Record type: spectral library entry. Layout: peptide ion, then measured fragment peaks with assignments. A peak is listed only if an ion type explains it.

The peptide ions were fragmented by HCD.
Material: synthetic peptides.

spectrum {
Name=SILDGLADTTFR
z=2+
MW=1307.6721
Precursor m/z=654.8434
peak_mz	int	Ion
120.081	2076	Imm-F
143.118	543	internal-GL-CO
171.113	590	internal-GL
173.128	9999	a2
175.119	1517	y1
183.113	274	b2-H2O
201.123	4133	b2
229.117	814	internal-LD
286.140	1322	internal-LDG
296.197	253	b3-H2O
305.161	551	y2-NH3
322.188	320	y2
357.179	274	internal-DGLA
406.206	300	y3-NH3
423.233	339	y3
524.282	3110	y4
639.310	1382	y5
710.346	3664	y6
823.435	699	y7
880.452	5239	y8
978.458	253	y9-NH3
995.478	3991	y9
1090.546	453	y10-H2O
1108.562	2990	y10
}
P(correct): 99%